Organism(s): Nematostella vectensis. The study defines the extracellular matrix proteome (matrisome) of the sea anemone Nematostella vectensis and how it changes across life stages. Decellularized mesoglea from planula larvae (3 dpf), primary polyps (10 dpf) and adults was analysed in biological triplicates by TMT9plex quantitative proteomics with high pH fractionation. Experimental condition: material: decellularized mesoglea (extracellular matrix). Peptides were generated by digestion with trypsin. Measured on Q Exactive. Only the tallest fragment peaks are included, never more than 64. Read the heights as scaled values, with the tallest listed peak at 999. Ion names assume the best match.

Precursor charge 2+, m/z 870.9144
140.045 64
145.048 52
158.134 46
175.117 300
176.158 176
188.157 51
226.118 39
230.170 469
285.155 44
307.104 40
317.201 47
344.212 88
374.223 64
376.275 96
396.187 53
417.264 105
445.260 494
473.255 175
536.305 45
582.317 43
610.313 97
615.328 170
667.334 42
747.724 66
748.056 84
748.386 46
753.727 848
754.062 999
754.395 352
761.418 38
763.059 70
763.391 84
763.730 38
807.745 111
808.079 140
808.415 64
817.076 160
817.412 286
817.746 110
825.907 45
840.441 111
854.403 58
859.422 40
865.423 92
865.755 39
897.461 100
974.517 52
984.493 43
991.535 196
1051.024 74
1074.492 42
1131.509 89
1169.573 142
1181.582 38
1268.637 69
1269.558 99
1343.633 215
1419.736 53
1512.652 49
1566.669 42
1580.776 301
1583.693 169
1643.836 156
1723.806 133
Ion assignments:
445.260 a2
230.170 intact tag
473.255 b2
610.313 b3
376.275 y1
1131.509 y8
344.212 b1
854.403 y5
536.305 y2
582.317 a3
1074.492 y7
667.334 b4
Assignment: (tmt)-NEHGGYSC(cam)AC(cam)K(tmt), probability 0.90
Formula: C66[13C]8H115N19[15N]2O23S2; Calculated monoisotopic mass: 1739.8125 Da; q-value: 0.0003; Observed mass: 1739.814 Da; Order taken from the database: G5-Y6, S7-A9